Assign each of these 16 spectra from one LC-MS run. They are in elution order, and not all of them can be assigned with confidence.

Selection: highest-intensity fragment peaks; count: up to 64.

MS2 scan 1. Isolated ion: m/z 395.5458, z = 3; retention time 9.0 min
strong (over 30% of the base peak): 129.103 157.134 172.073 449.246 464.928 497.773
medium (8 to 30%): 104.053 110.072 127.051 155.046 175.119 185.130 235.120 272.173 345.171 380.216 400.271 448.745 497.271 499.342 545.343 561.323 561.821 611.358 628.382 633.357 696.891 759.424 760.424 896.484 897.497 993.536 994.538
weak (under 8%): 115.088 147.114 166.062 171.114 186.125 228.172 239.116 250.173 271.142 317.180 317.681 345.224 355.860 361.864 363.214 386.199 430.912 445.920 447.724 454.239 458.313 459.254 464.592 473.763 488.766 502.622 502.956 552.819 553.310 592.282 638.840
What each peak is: y1 (175.119), y3 (345.224), y4 (458.313), y5 (545.343), y8++ (473.763), y9+++ (361.864), b2 (239.116), imm. H (110.072)
Potential peptides:
  THYTHSLGIR	probable
Bond coverage: 6 of 9
Likely interfering peptide: AIGNVKPHMEVKPR (4+, m/z 394.73): b2 (185.130), y2 (272.173), y3 (400.271), y4 (499.342), y5 (628.382), y6 (759.424), y7 (896.484), y8 (993.536)

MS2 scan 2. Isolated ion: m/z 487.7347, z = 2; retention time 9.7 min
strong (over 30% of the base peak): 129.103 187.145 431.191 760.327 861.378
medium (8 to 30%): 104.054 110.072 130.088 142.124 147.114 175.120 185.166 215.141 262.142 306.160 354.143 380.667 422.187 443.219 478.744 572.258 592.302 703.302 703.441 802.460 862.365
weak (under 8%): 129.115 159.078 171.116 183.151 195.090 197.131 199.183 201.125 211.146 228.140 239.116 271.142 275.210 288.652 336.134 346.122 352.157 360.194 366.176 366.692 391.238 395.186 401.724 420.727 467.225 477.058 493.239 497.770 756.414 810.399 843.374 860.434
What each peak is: y1 (175.120), y2 (306.160), y3 (443.219), y4 (572.258), y5 (703.302), y5++ (352.157), y6 (760.327), y6++ (380.667), y7 (861.378), y7++ (431.191), b2 (215.141), y7-H2O (843.374), y7-H2O++ (422.187), b2-H2O (197.131), a2 (187.145), int(TG) (159.078), imm. M (104.054), imm. H (110.072), imm. R (129.115)
Potential peptides:
  ITGMEHMR	confident
Bond coverage: 7 of 7

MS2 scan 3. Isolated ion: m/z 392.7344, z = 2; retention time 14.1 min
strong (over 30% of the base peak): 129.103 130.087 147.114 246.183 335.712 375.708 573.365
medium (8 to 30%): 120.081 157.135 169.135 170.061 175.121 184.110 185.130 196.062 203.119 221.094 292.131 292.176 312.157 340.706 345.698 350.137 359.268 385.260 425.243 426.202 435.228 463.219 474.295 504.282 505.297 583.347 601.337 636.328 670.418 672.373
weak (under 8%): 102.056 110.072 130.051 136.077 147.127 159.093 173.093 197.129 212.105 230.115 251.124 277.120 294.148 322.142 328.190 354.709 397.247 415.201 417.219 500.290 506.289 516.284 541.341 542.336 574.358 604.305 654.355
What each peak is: y1 (147.114), y2 (246.183), y3 (359.268), y4 (474.295), y5 (573.365), y6 (670.418), y6++ (335.712), b2 (212.105), b4 (426.202), y1-H2O (129.103), y1-NH3 (130.087), b3-NH3 (294.148), a2 (184.110), int(PVD) (312.157), int(VDI) (328.190), int(PVDI) (425.243)
Potential peptides:
  NPVDIVK	confident
Bond coverage: 6 of 6

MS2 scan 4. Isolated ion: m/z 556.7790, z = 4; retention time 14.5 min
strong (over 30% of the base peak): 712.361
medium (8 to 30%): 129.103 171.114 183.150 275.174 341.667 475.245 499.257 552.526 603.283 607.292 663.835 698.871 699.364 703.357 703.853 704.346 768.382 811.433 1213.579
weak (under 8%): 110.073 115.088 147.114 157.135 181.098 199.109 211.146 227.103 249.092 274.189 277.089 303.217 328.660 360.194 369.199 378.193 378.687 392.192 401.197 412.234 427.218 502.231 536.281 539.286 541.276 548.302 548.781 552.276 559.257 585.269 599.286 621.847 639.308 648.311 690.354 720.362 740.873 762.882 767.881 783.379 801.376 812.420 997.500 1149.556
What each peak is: y1 (147.114), y3 (275.174), y4 (412.234), y5 (541.276), y5+++ (181.098), y7 (811.433), y8 (997.500), y8++ (499.257), y10 (1213.579), y10++ (607.292), y11++ (663.835), y12++ (712.361), y12+++ (475.245), y13++ (762.882), b2 (277.089), b4 (502.231), b5 (603.283), b7 (801.376), b7++ (401.197), y1-H2O (129.103), y12-H2O++ (703.357), y12-NH3++ (703.853), b5-CH4SO (539.286), b5-H2O (585.269), b6-H2O++ (341.667), b7-H2O (783.379), b7-H2O++ (392.192), a2 (249.092), parent-H2O++++ (552.276), parent-NH3++++ (552.526), int(PT-CO) (171.114), int(PL-CO) (183.150), int(PT) (199.109), int(PL) (211.146), int(PLTD) (427.218), imm. H (110.073)
Potential peptides:
  M[+15.9949]EKPTPTPLTDWNREHGAK	confident
Bond coverage: 13 of 18

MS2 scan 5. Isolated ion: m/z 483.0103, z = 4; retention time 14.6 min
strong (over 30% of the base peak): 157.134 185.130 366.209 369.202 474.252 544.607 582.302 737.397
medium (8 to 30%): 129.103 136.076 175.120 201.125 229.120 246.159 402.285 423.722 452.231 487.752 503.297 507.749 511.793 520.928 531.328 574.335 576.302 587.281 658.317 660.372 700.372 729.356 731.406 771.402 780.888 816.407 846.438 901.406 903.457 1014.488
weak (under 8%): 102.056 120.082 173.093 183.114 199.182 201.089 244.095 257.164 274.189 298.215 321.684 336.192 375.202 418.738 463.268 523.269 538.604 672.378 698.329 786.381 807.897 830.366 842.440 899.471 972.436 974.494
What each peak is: y1 (175.120), y2 (274.189), y3 (402.285), y4 (531.328), y5 (660.372), y6 (731.406), y6++ (366.209), y7 (846.438), y7++ (423.722), y8 (903.457), y8++ (452.231), y9 (974.494), y9++ (487.752), y10++ (523.269), y14++ (780.888), y14+++ (520.928), y15++ (816.407), y15+++ (544.607), y16+++ (582.302), b2 (185.130), b3 (298.215), y2-NH3 (257.164), y5-H2O++ (321.684), y15-NH3++ (807.897), a2 (157.134), int(AT) (173.093), int(EA) (201.089), int(AGD) (244.095), imm. E (102.056)
Potential peptides:
  ALLATREEAAGDAEEKVR	confident
Bond coverage: 13 of 17

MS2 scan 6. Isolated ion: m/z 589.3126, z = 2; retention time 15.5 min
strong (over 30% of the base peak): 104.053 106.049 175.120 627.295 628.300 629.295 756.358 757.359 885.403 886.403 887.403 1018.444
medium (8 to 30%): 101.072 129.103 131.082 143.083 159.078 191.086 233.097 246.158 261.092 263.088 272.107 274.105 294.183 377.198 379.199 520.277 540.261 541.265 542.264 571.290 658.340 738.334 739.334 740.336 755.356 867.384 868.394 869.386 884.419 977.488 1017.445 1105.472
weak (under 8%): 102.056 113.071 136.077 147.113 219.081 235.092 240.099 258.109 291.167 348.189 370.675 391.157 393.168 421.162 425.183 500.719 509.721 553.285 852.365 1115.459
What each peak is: y1 (147.113), y2 (294.183), y4 (520.277), b6 (658.340), b8 (884.419), y1-H2O (129.103), imm. E (102.056), imm. M (104.053)
Potential peptides:
  LAMARDPEFK	likely

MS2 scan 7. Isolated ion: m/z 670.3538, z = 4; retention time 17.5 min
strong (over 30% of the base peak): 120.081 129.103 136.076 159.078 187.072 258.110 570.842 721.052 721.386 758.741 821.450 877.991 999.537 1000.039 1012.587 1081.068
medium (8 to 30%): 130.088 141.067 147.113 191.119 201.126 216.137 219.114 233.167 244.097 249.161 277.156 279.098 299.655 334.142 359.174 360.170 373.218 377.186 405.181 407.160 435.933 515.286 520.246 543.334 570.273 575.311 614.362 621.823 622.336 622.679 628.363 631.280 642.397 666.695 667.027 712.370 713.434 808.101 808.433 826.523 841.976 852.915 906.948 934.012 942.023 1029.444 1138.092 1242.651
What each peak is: y1 (147.113), y5 (575.311), y6 (712.370), y10 (1242.651), y10++ (621.823), y12++ (721.386), y14++ (821.450), y15++ (877.991), y16++ (942.023), y17++ (999.537), y17+++ (666.695), y18++ (1081.068), y18+++ (721.052), y19+++ (758.741), b2 (187.072), b3 (258.110), b4 (405.181), y1-H2O (129.103), y1-NH3 (130.088), a2 (159.078), a4 (377.186), int(AF-CO) (191.119), int(IS) (201.126), int(AF) (219.114), int(DQ) (244.097), int(IY-CO) (249.161), int(IY) (277.156), int(YD) (279.098), int(DAF) (334.142), int(YDQ) (407.160), int(IYDQ) (520.246), imm. F (120.081), imm. Y (136.076), y17+++ 13C (667.027), y17++ 13C (1000.039)
Potential peptides:
  ADAFIYDQISIAKHHKQHPETTK	confident
Bond coverage: 13 of 22

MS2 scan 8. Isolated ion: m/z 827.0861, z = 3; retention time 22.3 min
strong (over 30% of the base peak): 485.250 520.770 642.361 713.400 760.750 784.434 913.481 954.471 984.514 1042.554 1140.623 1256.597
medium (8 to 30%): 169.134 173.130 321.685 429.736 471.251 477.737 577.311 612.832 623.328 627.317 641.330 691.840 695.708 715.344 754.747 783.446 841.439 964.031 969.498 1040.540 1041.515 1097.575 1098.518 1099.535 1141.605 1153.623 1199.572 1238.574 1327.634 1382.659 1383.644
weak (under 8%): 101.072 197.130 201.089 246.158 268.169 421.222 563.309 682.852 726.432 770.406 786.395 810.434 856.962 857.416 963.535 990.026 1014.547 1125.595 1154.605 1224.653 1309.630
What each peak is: y2 (246.158), y6 (642.361), y6++ (321.685), y7 (713.400), y8 (784.434), y9 (913.481), y10 (984.514), y11 (1097.575), b7 (726.432), b8 (783.446), b12++ (627.317), b13 (1382.659), b13++ (691.840), b3-H2O (268.169), imm. Q (101.072)
Potential peptides:
  VSVVRQGGPEDEEIAEAAPVAEAR	probable
Bond coverage: 10 of 23

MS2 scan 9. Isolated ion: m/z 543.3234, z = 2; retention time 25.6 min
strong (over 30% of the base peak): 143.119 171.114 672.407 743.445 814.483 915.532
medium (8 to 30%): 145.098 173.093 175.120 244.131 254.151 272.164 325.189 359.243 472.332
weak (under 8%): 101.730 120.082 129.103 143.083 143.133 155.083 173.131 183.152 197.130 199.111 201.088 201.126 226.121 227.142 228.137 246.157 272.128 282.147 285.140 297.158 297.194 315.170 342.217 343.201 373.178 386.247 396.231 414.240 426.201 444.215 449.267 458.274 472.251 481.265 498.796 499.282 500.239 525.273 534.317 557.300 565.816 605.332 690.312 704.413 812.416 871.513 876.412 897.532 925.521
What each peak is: y1 (175.120), y2 (246.157), y3 (359.243), y4 (472.332), y6 (672.407), y7 (743.445), y8 (814.483), y9 (915.532), y9++ (458.274), b2 (171.114), b3 (272.164), b4 (343.201), b5 (414.240), y3-NH3 (342.217), y9-H2O (897.532), y9-H2O++ (449.267), y10-H2O++ (498.796), b3-H2O (254.151), b4-H2O (325.189), b5-H2O (396.231), b6-H2O (525.273), a2 (143.119), parent-H2O++ (534.317), int(AA) (143.083), int(TA-CO) (145.098), int(TA-H2O) (155.083), int(TA) (173.093), int(VT-CO) (173.131), int(AE) (201.088), int(VT) (201.126), int(TAA-H2O) (226.121), int(TAA) (244.131), int(AAE) (272.128)
Potential peptides:
  AVTAAEALLAR	confident
Bond coverage: 8 of 10

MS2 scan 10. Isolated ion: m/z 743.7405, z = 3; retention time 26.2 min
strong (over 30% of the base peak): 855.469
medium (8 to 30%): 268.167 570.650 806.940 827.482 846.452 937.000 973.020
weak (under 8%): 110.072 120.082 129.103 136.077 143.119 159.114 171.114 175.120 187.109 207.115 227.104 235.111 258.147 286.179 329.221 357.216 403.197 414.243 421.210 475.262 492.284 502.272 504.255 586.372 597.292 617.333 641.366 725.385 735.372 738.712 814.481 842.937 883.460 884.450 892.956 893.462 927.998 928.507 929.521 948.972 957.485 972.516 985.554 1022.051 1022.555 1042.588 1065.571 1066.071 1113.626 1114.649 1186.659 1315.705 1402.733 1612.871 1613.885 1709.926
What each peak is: y1 (175.120), y4 (504.255), y7++ (414.243), y9 (985.554), y12 (1315.705), y16 (1709.926), y16++ (855.469), y17++ (937.000), y18++ (972.516), y19++ (1022.051), y20++ (1065.571), b2 (187.109), b3 (286.179), b4 (357.216), b6 (617.333), b14 (1402.733), b16 (1612.871), b16++ (806.940), y16-H2O++ (846.452), y17-H2O++ (927.998), b3-H2O (268.167), b5-H2O (502.272), a2 (159.114), a4 (329.221), int(VA-CO) (143.119), int(VA) (171.114), int(AY-CO) (207.115), int(AY) (235.111), int(SVA) (258.147), int(SVAY) (421.210), int(PPLSSD) (597.292), imm. Y (136.077), y17-H2O++ 13C (928.507), y18++ 13C (973.020), y19++ 13C (1022.555), y20++ 13C (1066.071), b16 13C (1613.885)
Potential peptides:
  VSVAYPPLSSDKGTPLLSQNR	confident
Bond coverage: 12 of 20

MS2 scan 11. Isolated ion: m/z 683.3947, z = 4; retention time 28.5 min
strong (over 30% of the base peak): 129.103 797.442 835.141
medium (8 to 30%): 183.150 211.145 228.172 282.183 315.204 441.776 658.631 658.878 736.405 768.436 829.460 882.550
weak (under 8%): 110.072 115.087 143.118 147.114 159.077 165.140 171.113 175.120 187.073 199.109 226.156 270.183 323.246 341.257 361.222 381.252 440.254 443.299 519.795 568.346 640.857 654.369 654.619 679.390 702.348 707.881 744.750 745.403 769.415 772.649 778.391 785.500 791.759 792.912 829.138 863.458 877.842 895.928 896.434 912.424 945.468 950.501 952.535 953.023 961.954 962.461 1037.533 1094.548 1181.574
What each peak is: y1 (175.120), y8++ (519.795), y10++ (640.857), y12++ (769.415), y16++ (952.535), y19+++ (744.750), y20+++ (768.436), y21+++ (797.442), y22+++ (835.141), y23+++ (877.842), y23++++ (658.631), b2 (228.172), b3 (341.257), b2-NH3 (211.145), b3-H2O (323.246), int(VAV) (270.183), imm. H (110.072), y23++++ 13C (658.878)
Potential peptides:
  VKLSATARPVAVQELESELHQLRR	probable
Bond coverage: 10 of 23
Likely interfering peptide: DASGSDVDFLVSR (2+, m/z 684.33): b2 (187.073), y3 (361.222), y6 (736.405), y8 (950.501), y9 (1037.533)

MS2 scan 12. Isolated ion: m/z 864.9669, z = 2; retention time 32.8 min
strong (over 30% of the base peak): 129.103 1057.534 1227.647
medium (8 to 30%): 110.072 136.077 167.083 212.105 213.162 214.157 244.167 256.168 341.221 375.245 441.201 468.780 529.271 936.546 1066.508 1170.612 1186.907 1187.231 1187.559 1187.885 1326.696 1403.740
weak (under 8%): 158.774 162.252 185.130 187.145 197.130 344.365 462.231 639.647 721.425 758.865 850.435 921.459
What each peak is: y4 (462.231), y10 (1057.534), y10++ (529.271), y11 (1170.612), y12 (1227.647), y13 (1326.696), b2 (185.130), b3 (256.168)
Potential peptides:
  LAAFVGLPAQVAESEAR	probable
Bond coverage: 7 of 16

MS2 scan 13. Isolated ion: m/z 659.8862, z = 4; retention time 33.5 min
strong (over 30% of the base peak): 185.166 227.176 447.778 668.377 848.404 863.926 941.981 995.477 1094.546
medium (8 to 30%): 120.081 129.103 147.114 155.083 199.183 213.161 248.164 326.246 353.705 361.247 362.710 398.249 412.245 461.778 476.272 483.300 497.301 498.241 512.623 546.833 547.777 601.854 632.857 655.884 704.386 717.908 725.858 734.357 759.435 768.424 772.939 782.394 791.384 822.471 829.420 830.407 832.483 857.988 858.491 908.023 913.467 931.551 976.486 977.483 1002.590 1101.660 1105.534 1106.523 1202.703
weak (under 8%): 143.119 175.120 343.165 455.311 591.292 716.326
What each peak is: y1 (147.114), y2 (248.164), y3 (361.247), y4 (476.272), y6 (704.386), y7 (832.483), y8 (931.551), y9 (1002.590), y10 (1101.660), y11 (1202.703), y11++ (601.854), y15++ (772.939), y16++ (822.471), y17++ (857.988), b4 (455.311), b7++ (362.710), b8++ (412.245), b9++ (461.778), b10++ (497.301), b11++ (546.833), b13++ (632.857), b14++ (668.377), b15++ (717.908), b16++ (768.424), b16+++ (512.623), b23+++ (759.435), y1-H2O (129.103), b2-NH3++ (120.081), b7-H2O++ (353.705), int(AVGD) (343.165), y17++ 13C (858.491)
Potential peptides:
  RVAKPGDVVAVGDAVTVAVKDIDLTK	confident
Bond coverage: 18 of 25
Likely interfering peptide: LLVFGGWQSASR (2+, m/z 660.86): y1 (175.120), b2 (227.176), b3 (326.246), y7 (791.384), y8 (848.404), y9 (995.477), y10 (1094.546)

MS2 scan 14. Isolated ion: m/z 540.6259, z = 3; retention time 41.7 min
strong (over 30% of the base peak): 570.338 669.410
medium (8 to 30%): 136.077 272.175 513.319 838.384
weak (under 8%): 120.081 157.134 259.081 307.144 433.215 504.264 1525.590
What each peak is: y2 (272.175), y5 (513.319), y6 (570.338), y7 (669.410), b9 (838.384), int(AFVD) (433.215), imm. F (120.081), imm. Y (136.077)
Potential peptides:
  GGGYAFVDAIVGGAIPR	probable
Bond coverage: 5 of 16

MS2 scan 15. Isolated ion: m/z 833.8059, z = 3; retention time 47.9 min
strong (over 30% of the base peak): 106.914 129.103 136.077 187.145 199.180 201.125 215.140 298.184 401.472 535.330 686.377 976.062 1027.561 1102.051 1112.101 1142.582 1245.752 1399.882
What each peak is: y4 (535.330), y8 (1027.561), y9 (1142.582), b2 (215.140), y1-H2O (129.103), a2 (187.145), imm. Y (136.077)
Potential peptides:
  TLTIPHLLNLQIDSYELFLQK	possible

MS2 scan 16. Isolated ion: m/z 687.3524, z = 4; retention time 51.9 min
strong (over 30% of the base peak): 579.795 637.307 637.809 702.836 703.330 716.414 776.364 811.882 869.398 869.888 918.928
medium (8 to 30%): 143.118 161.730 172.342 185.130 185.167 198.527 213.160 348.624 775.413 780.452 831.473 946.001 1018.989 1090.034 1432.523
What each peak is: y10++ (579.795), y11++ (637.307), y12++ (702.836), y13++ (776.364), y14++ (811.882), y15++ (869.398), y16++ (918.928), y18++ (1018.989), y19+++ (703.330), y20++ (1090.034), b2 (213.160), a2 (185.167), int(LA) (185.130), y11++ 13C (637.809)
Potential peptides:
  VIGQGLAASIVDAFMDTAFEGGRHQR	probable
Bond coverage: 11 of 25

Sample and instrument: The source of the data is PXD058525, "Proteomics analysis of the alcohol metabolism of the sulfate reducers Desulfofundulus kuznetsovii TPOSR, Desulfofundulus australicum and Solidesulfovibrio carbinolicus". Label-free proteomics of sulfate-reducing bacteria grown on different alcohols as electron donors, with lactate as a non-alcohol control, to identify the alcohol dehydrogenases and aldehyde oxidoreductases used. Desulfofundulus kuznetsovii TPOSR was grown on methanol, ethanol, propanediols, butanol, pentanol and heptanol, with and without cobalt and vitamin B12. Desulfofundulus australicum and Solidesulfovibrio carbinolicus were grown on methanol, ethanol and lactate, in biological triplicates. Protease used: trypsin. Acquisition details: instrument Orbitrap Exploris 480, fragmentation HCD.